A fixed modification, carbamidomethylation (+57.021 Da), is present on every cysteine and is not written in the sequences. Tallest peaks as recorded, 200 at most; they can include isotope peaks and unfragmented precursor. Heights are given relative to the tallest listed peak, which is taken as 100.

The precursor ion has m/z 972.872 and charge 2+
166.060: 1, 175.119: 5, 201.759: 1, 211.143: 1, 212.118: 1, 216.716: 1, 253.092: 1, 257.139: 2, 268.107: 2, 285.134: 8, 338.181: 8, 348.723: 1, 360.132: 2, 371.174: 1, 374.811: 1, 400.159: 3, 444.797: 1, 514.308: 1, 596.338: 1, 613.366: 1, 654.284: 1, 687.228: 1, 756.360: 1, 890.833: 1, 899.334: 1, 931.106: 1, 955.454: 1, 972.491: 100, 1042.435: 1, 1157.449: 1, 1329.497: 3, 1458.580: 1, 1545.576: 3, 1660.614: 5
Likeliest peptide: FHDSEGDDTEETEDYR
Posterior probability: 0.99
Chemical formula: C79H109N21O37; Backbone bonds with an ion: 8 of 15; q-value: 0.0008; Neutral mass: 1943.729 Da; Residues the ladder does not order: S4-E5, G6-D7, T9-D14
Peaks accounted for: [(175.12, "y_1"), (253.09, "internal HD"), (257.14, "a_2"), (285.13, "b_2"), (338.18, "y_2"), (400.16, "b_3"), (899.33, "y_15++"), (1042.44, "y_8"), (1157.45, "y_9"), (1329.50, "y_11"), (1545.58, "y_13"), (1660.61, "y_14")]

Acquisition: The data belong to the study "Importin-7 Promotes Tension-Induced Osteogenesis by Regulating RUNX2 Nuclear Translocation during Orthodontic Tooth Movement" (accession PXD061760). The sample derives from Rattus norvegicus. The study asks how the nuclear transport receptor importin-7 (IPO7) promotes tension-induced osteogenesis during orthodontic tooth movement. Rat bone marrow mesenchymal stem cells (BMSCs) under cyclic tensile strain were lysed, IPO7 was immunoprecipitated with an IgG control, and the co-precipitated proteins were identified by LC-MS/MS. Sample conditions: material: bone marrow mesenchymal stem cells (lysate); pull-down: IgG control; extract: immunoprecipitate. The peptides come from proteins digested with trypsin. MS instrument: Q Exactive. Note that fragments of known charge are reported as if singly charged.